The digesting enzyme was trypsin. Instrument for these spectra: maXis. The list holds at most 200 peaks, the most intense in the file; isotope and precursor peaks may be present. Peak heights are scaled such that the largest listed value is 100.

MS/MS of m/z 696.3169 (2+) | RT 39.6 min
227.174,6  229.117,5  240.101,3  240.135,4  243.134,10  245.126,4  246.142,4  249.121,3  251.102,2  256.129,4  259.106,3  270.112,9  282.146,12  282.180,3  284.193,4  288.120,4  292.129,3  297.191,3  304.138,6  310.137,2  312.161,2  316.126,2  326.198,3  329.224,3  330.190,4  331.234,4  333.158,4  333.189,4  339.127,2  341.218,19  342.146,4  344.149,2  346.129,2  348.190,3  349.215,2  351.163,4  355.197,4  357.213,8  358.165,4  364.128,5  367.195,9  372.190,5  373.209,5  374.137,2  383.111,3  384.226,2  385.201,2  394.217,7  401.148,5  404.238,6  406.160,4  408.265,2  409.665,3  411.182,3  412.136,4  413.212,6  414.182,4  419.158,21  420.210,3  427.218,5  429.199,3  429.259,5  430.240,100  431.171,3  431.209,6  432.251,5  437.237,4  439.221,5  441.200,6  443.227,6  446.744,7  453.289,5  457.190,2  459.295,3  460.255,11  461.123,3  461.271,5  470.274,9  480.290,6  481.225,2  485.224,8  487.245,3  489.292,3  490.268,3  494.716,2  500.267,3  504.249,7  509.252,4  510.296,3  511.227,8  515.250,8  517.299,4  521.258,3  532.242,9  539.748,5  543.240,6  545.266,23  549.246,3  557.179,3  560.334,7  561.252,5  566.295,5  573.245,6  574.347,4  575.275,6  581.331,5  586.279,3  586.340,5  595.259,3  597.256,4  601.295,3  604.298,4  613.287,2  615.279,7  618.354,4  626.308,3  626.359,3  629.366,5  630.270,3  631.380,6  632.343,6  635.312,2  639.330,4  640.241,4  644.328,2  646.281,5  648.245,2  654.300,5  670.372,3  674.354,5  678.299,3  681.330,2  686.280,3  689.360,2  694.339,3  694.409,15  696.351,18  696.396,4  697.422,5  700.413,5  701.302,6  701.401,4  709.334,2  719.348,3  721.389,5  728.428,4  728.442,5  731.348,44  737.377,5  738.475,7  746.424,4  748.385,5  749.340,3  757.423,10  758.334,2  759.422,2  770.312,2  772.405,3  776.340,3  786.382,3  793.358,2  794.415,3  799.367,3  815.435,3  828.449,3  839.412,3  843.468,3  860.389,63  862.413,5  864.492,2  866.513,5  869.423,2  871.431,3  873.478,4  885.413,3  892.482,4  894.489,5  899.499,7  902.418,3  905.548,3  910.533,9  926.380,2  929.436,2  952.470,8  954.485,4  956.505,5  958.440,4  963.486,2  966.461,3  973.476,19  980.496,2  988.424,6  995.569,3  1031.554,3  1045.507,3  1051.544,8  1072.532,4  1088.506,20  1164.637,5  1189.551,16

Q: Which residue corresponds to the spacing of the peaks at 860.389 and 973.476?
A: The spacing of 113.087 matches leucine or isoleucine (L/I), whose residue mass is 113.084.

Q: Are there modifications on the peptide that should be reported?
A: No, there is none to report.

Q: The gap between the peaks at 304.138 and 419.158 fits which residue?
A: Spacing 115.020 -> aspartate (D), residue mass 115.027.

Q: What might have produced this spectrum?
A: MATDIEWDPTGR (prob. 0.99)

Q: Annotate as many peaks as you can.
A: 333.189 = y3, 430.240 = y4, 545.266 = y5, 731.348 = y6, 860.389 = y7, 973.476 = y8, 487.245 = y8++, 1088.506 = y9, 1189.551 = y10, 304.138 = b3, 419.158 = b4, 532.242 = b5, 413.212 = y4-NH3, 586.279 = y10-H2O++, 401.148 = b4-H2O, 504.249 = a5, 256.129 = int(PTG), 288.120 = int(ATD)

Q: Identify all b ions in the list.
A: b3, b4 and b5.

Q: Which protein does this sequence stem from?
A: Eukaryotic translation initiation factor 3 subunit B (TIF3B1, Q9C5Z1), residues 554 to 565 (not unique: other genes encoding it, 5).